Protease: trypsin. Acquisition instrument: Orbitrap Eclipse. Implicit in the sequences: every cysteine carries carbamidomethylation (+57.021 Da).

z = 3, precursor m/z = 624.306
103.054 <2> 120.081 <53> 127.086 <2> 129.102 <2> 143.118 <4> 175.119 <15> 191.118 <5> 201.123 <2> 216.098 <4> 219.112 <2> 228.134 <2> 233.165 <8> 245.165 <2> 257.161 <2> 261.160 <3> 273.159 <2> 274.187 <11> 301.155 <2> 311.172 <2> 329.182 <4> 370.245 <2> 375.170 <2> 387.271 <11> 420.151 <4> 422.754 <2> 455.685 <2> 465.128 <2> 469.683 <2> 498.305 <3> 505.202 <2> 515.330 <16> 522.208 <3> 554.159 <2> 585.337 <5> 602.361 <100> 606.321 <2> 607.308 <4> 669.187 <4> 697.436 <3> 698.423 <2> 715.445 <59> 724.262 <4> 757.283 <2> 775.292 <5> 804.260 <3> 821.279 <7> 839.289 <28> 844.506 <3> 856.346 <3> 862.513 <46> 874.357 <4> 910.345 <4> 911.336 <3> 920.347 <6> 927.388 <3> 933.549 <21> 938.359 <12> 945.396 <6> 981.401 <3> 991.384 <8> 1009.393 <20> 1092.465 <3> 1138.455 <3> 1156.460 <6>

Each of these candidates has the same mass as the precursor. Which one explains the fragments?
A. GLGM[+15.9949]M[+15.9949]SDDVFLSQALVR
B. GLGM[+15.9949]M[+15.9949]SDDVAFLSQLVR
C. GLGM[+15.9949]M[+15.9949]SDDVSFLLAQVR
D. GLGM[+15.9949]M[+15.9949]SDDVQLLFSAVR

B; GLGM[+15.9949]M[+15.9949]SDDVAFLSQLVR. Matched b and y ions by option: 10 for A, 16 for B, 9 for C and 9 for D.

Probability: 99%
Peaks accounted for: y5 (602.361), y6 (715.445), imm(F) (120.081), y7 (862.513), b8 (839.289), y8 (933.549), b10 (1009.393), y4 (515.330), y1 (175.119), b9 (938.359), y3 (387.271), y2 (274.187), internal FL-CO (233.165), b10-H2O (991.384), b8-H2O (821.279), b9-H2O (920.347), b11 (1156.460), b10-CH4SO (945.396), internal AF-CO (191.118), b8-CH4SO (775.292), y5-NH3 (585.337), internal LSQ (329.182), a2 (143.118), b9-CH4SO (874.357), internal SQ (216.098), b7 (724.262), internal FL (261.160), y6-H2O (697.436), y4-NH3 (498.305), b5 (522.208), y7-H2O (844.506), b11-H2O (1138.455), a10 (981.401), b11-CH4SO (1092.465), y2-NH3 (257.161), internal LS (201.123), b4 (375.170), internal M[+15.9949]SDD (465.128), internal AF (219.112), y3-NH3 (370.245), y6-NH3 (698.423), b4-CH4SO (311.172), y7-H2O++ (422.754), b3 (228.134)